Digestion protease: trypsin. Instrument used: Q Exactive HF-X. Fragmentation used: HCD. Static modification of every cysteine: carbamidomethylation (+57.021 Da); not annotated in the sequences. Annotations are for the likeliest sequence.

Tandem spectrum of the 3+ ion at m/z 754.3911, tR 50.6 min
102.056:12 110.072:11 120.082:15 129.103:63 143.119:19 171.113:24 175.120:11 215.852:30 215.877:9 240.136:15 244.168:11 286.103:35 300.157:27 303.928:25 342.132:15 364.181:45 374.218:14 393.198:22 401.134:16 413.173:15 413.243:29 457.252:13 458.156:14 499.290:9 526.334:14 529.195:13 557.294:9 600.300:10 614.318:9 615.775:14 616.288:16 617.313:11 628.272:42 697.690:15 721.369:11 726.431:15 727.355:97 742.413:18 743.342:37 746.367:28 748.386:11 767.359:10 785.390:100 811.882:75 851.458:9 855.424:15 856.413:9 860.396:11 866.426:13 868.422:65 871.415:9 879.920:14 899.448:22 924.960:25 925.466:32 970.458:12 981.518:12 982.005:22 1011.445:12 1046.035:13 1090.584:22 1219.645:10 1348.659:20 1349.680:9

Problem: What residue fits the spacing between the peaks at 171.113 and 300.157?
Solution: A gap of 129.044 fits glutamate (E), residue mass 129.043.

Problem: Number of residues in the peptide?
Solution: It contains 20 residues.

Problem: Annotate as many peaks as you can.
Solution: y7 = 785.390, y14^2 = 811.882, y15^2 = 868.422, y13^2 = 743.342, y16^2 13C = 925.466, b4 = 413.243, b3 = 300.157, y16^2 = 924.960, b2 = 171.113, b10 = 1090.584, y7^2 = 393.198, b12 = 1348.659, a2 = 143.119, y18^3 = 697.690, y3 = 374.218, b5 = 526.334, y8^2 = 457.252, y18^2 = 1046.035, y17^2 = 981.518, immonium E = 102.056, y19^3 = 721.369, immonium H = 110.072, precursor-H2O^3 = 748.386, y1 = 175.120, b11 = 1219.645

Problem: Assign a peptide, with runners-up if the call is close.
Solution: VAELILHGQEEEKPAQDQAR
Reliability: very high, 99%